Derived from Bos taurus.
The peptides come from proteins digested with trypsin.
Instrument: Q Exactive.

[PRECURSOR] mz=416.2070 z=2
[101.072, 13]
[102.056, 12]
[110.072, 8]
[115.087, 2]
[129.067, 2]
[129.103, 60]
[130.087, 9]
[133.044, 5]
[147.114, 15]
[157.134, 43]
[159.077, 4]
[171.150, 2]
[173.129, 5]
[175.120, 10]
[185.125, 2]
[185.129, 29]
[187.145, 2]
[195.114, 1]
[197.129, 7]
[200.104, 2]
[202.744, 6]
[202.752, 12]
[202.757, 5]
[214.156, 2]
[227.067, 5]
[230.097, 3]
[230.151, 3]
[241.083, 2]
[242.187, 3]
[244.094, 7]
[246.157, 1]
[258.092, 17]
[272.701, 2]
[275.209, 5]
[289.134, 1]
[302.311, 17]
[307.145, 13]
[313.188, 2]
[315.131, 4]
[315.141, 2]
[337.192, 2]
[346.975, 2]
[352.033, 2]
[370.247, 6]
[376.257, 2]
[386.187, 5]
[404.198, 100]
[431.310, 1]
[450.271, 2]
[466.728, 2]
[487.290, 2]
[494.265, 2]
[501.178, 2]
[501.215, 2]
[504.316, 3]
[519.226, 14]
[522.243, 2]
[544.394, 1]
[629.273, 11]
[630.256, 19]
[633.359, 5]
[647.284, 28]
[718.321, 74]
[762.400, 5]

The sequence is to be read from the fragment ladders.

The neutral mass is 830.399 Da for the 2+ precursor at m/z 416.2070.

y fragments, read from the C-terminus, starting with one water and one proton (19.018):
y1 147.114: +128.096 = K
y2 307.145: +160.031 = C(+57.02)
y3 404.198: +97.053 = P
y4 519.226: +115.028 = D
y5 647.284: +128.058 = Q
y6 718.321: +71.037 = A
Gap from the last y ion to MH+: 113.09 = L/I

b series, N-terminal residue first, counted from a proton (1.007):
b2 185.129: +184.122 = maybe A + L/I; order not shown
b3 313.188: +128.059 = Q

Spectrum assigned to IAQDPC[+57.0215]K (calc. 830.396 Da). The ladders do not distinguish L from I.

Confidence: 99%
Labelled peaks: 101.072 immonium Q, 129.103 y1-H2O, 130.087 y1-NH3, 133.044 immonium C(cam), 147.114 y1, 157.134 a2, 185.129 b2, 200.104 internal-AQ, 230.097 internal-PC[+57.0215]-CO, 244.094 internal-QD, 258.092 internal-PC[+57.0215], 289.134 y2-H2O, 307.145 y2, 313.188 b3, 315.131 internal-AQD, 315.141 y5-H2O 2+, 386.187 y3-H2O, 404.198 y3, 501.178 internal-QDPC[+57.0215], 501.215 y4-H2O, 519.226 y4, 629.273 y5-H2O, 630.256 y5-NH3, 647.284 y5, 718.321 y6